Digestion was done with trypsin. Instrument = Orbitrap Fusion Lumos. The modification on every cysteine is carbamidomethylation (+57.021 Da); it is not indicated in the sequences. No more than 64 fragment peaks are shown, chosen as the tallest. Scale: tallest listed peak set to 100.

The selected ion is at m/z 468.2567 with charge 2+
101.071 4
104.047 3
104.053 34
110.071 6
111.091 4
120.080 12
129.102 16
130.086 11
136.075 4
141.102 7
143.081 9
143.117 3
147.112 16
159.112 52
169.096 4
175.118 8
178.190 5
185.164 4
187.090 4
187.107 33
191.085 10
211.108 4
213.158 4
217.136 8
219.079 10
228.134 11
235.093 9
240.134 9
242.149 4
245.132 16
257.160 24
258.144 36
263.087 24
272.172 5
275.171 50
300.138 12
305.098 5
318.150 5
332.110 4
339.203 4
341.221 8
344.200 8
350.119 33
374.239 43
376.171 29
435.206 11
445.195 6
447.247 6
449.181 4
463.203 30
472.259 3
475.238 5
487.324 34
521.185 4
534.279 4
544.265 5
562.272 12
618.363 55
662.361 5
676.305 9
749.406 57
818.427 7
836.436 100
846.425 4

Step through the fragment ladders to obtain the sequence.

The precursor sits at m/z 468.2567 with charge 2+, so the neutral mass is 934.499 Da.

From the C-terminus, the y series, with water plus one proton (19.018) as its origin:
y1 147.112: +128.094 = K
y2 275.171: +128.059 = Q
y3 374.239: +99.068 = V
y4 487.324: +113.085 = L/I
y5 618.363: +131.039 = M
y6 749.406: +131.043 = M
y7 836.436: +87.030 = S
Intact peptide (MH+) less the final y ion: 99.07 = V

b series read N-terminus first; origin at a proton (1.007):
b2 187.107: +186.100 = possibly S + V
b3 318.150: +131.043 = M
b5 562.272: +244.122 = possibly F + P, or L/I + M
What remains between the final b ion and the whole peptide (MH+, less water)? 355.22 = a gap (residues unknown)

Sequence matched: VSMMLVQK (theoretical mass 934.498 Da). Note that the steps do not separate L from I.

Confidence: very high, 99%
Fragment ions:
  101.071 Imm-Q
  104.053 Imm-M
  129.102 y1-H2O
  130.086 y1-NH3
  147.112 y1
  159.112 a2
  169.096 b2-H2O
  185.164 internal-LV-CO
  187.107 b2
  191.085 internal-SM-CO
  213.158 internal-LV
  217.136 internal-ML-CO
  219.079 internal-SM
  228.134 internal-VQ
  235.093 internal-MM-CO
  245.132 internal-ML
  257.160 y2-H2O
  258.144 y2-NH3
  263.087 internal-MM
  275.171 y2
  300.138 b3-H2O
  318.150 b3
  332.110 internal-SMM-H2O
  341.221 internal-LVQ
  344.200 internal-MLV
  350.119 internal-SMM
  374.239 y3
  376.171 internal-MML
  463.203 internal-SMML
  472.259 internal-MLVQ
  475.238 internal-MMLV
  487.324 y4
  534.279 a5
  544.265 b5-H2O
  562.272 b5
  618.363 y5
  749.406 y6
  818.427 y7-H2O
  836.436 y7